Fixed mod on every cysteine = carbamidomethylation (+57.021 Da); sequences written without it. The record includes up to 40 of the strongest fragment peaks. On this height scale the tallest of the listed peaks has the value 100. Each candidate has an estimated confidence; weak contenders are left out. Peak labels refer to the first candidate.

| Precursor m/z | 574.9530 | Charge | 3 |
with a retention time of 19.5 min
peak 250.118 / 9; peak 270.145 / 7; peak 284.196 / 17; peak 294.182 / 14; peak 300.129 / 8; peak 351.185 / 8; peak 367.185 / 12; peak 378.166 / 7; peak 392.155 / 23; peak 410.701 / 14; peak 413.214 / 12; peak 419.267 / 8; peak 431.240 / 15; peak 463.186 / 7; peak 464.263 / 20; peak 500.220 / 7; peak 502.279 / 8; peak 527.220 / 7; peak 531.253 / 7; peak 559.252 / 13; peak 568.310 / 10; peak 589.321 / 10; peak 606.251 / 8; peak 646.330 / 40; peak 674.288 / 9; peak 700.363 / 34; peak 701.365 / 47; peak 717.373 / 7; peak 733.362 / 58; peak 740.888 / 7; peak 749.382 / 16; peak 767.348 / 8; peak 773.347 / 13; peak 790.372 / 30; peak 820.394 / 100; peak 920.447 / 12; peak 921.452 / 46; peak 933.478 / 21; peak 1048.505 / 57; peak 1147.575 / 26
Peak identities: y2 +FK (294.18), y3 +H (431.24), y4 +A (502.28), y6 +GS (646.33), y7 +S (733.36), y7²⁺ (367.19), y8 +S (820.39), y8²⁺ (410.70), y9 +I (933.48), y10 +D (1048.51), y11 +V (1147.58), b4 (413.21), b7 +YVD (790.37), b5-NH3 (559.25), b7-NH3 (773.35), int(ANN) (300.13), int(YVD) (378.17), int(NNY) (392.16)
Match: LANNYVDISSGSAHFK, probability 99%
PTMs: none
Calculated mass: 1721.8373 Da
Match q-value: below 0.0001
Precursor neutral mass: 1721.837 Da

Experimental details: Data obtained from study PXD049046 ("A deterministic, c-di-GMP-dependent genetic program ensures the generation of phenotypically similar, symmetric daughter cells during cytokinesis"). This one is from Myxococcus xanthus. Conditions of this sample: material: cells; treatment: biotin 100 µM and cephalexin 35 µg/ml; time: 4 h; medium: 1% CTT liquid medium; extract: streptavidin enrichment of biotinylated proteins, on-bead tryptic digest. The protease here was trypsin. MS/MS on Orbitrap Exploris 480, fragmentation by HCD.